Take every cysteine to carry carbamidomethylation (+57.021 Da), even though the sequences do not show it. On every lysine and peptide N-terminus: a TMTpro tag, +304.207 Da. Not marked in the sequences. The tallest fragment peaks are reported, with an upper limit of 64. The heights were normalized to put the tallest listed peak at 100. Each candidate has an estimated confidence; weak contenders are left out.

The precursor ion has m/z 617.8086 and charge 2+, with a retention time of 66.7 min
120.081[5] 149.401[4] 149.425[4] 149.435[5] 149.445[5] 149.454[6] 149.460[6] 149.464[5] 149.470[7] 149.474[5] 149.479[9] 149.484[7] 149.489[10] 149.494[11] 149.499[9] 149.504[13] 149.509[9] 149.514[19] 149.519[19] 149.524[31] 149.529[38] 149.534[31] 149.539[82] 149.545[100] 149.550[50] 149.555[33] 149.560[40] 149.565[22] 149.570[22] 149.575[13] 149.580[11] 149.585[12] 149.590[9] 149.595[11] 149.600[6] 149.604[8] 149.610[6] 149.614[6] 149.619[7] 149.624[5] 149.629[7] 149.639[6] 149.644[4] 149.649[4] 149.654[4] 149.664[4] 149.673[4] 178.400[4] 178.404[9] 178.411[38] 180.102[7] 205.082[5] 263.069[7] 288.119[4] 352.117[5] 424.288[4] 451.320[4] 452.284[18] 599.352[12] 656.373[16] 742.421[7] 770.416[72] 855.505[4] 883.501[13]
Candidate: FFGNLM[+15.9949]DA (prob. 99%)
Precursor mass error: +0.2 ppm | Intensity explained: 17% | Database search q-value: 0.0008 | Source protein: Phosphoglucomutase-1 (PGM1, P36871) | Observed mass: 1233.603 Da | Residues the ladder does not order: D7-A8
Assignments:
120.08 → F immonium
205.08 → y(2)
288.12 → y(3)-CH4SO
352.12 → y(3)
424.29 → a(1)
452.28 → b(1)
599.35 → b(2)
656.37 → b(3)
742.42 → a(4)
770.42 → b(4)
855.51 → a(5)
883.50 → b(5)

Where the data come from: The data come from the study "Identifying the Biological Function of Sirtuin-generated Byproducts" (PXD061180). organism=Homo sapiens. Recorded for this sample: strain: HCT116; material: cell lysate; extract: soluble fraction after 48-58 °C heat gradient; multiplexed treatments: water control, O-acetyl-ADP-ribose, ADP-ribose, nicotinamide, NAD, AMP (1 mM each). Proteolysis was carried out with trypsin. Run on Orbitrap Fusion Lumos, fragmented with HCD.